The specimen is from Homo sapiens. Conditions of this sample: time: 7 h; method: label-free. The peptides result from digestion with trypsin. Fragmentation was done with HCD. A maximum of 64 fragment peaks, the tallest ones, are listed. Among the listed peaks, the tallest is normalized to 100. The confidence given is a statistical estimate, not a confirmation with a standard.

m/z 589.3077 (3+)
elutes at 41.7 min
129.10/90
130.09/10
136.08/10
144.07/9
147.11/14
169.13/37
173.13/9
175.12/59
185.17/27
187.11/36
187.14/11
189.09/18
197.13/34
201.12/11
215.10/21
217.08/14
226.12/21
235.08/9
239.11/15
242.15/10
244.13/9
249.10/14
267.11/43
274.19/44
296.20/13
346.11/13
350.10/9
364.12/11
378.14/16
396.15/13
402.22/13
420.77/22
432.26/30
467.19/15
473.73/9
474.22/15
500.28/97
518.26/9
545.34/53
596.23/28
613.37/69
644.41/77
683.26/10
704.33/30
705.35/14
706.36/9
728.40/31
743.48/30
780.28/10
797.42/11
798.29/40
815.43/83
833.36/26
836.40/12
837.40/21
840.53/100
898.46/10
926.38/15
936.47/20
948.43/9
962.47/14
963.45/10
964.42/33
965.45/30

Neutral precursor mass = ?
1764.901 Da, where the mass equals 3 times (m/z − 1.00728).

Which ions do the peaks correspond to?
y1 (175.12) | y4 (432.26) | y5 (545.34) | y6 (644.41) | y7 (743.48) | y8 (840.53) | y8++ (420.77) | b2 (267.11) | b3 (396.15) | b4 (467.19) | b5 (596.23) | b6 (683.26) | b7 (798.29) | b8 (926.38) | b2-H2O (249.10) | b3-H2O (378.14) | b7-H2O (780.28) | a2 (239.11) | int. PVV (296.20)

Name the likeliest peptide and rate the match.
HEEAESDKPVVIGSIR
Probability correct: 99%
Probable second peptide in the scan: DTM[Oxidation]SDLPEVR [z=2] - b2 (217.08) | y2 (274.19) | b3 (364.12) | y4 (500.28) | y5 (613.37) | y6 (728.40) | y7 (815.43) | y8 (962.47)